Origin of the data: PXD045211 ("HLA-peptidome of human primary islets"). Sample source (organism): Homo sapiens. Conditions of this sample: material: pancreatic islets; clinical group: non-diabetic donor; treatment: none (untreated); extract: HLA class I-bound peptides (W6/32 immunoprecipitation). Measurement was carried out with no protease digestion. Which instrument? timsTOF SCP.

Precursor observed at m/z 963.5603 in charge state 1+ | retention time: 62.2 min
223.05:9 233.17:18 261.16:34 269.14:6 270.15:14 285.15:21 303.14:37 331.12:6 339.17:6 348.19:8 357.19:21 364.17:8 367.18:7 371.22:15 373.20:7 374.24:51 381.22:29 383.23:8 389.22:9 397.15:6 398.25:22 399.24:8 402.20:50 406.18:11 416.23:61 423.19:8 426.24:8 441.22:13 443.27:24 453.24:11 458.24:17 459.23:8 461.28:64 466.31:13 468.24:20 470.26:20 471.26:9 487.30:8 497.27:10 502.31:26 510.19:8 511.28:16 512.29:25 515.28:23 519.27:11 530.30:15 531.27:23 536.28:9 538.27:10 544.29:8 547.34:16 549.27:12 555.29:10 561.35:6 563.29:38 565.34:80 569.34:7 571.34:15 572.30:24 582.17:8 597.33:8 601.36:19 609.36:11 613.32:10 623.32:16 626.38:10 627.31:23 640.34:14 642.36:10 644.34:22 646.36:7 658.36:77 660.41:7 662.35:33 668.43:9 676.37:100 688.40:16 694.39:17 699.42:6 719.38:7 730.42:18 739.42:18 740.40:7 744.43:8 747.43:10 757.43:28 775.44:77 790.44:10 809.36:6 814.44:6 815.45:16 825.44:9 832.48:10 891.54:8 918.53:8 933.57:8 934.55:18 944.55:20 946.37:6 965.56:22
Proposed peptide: FLLSSQVGL - 99%
Formula: C45H74N10O13; Precursor mass error: +9.7 ppm; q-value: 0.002; Protein match: Exostosin-2 (EXT2, Q93063); Organism: Homo sapiens; Precursor neutral mass: 962.553 Da; Residues whose order the peaks leave open: F1-L2
Annotated peaks: 416.23 = y4, 261.16 = b2, 374.24 = b3, 461.28 = b4, 676.37 = b6, 775.44 = b7, 832.48 = b8, 398.25 = y4-H2O, 572.30 = y6-H2O, 443.27 = b4-H2O, 530.30 = b5-H2O, 658.36 = b6-H2O, 757.43 = b7-H2O, 814.44 = b8-H2O, 815.45 = b8-NH3, 233.17 = a2, 747.43 = a7, 303.14 = int SSQ, 402.20 = int SSQV, 399.24 = y4-H2O 13C